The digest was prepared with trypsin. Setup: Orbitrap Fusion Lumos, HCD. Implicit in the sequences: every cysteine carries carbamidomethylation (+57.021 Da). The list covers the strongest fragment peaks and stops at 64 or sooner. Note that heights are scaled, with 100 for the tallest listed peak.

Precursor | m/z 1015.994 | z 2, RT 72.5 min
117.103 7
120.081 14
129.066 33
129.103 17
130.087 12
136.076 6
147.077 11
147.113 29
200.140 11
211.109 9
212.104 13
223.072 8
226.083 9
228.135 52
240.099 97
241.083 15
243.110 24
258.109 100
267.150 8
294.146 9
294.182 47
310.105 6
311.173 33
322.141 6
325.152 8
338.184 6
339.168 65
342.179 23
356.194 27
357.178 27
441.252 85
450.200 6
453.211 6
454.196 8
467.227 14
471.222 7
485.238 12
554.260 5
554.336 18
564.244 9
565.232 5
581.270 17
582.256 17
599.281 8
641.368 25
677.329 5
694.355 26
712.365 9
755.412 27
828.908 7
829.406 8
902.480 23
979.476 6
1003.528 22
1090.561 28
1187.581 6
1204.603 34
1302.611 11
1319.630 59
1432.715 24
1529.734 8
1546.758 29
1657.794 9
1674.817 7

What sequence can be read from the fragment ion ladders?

Precursor m/z = 1015.994, charge = 2+, neutral mass = 2029.973 Da.

Reading the y ions from the C-terminus, with water plus a proton (19.018) as the start:
y1 147.113: +128.095 = K
y2 294.182: +147.069 = F
y3 441.252: +147.070 = F
y4 554.336: +113.084 = L/I
y5 641.368: +87.032 = S
y6 755.412: +114.044 = N
y7 902.480: +147.068 = F
y8 1003.528: +101.048 = T
y9 1090.561: +87.033 = S
y10 1204.603: +114.042 = N
y11 1319.630: +115.027 = D
y12 1432.715: +113.085 = L/I
y13 1546.758: +114.043 = N
y14 1674.817: +128.059 = Q
From the last y ion up to MH+: 356.16 = an unassigned stretch

b series, reading in from the N-terminus, initial value a proton (1.007):
b2 258.109: +257.102 = perhaps A + W, or C(+57.02) + P, or E + Q (order unknown)
b3 357.178: +99.069 = V
b4 485.238: +128.060 = Q
b5 599.281: +114.043 = N
b6 712.365: +113.084 = L/I

So far the sequence reads {257.102}VQNLDNSTFNSLFFK, with masses in place of the unread parts. Leu and Ile weigh the same, so both are written L.

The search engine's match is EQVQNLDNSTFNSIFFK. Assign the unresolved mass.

Gap 257.102 -> EQ (257.101)
Its calculated mass is 2029.975 Da, and the precursor gives 2029.973.

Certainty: 0.99
Peak identities:
| m/z | ion |
|---|---|
| 120.081 | imm F |
| 129.103 | y1-H2O |
| 130.087 | y1-NH3 |
| 147.113 | y1 |
| 200.140 | internal-QV-CO |
| 228.135 | internal-QV |
| 240.099 | b2-H2O |
| 241.083 | b2-NH3 |
| 243.110 | internal-QN |
| 258.109 | b2 |
| 294.182 | y2 |
| 339.168 | b3-H2O |
| 342.179 | internal-VQN |
| 356.194 | internal-QVQ |
| 357.178 | b3 |
| 441.252 | y3 |
| 450.200 | internal-NSTF |
| 467.227 | b4-H2O |
| 471.222 | internal-QNLD |
| 485.238 | b4 |
| 554.336 | y4 |
| 581.270 | b5-H2O |
| 582.256 | b5-NH3 |
| 599.281 | b5 |
| 641.368 | y5 |
| 694.355 | b6-H2O |
| 712.365 | b6 |
| 755.412 | y6 |
| 828.908 | y14-H2O++ |
| 829.406 | y14-NH3++ |
| 902.480 | y7 |
| 1003.528 | y8 |
| 1090.561 | y9 |
| 1187.581 | y10-NH3 |
| 1204.603 | y10 |
| 1302.611 | y11-NH3 |
| 1319.630 | y11 |
| 1432.715 | y12 |
| 1529.734 | y13-NH3 |
| 1546.758 | y13 |
| 1657.794 | y14-NH3 |
| 1674.817 | y14 |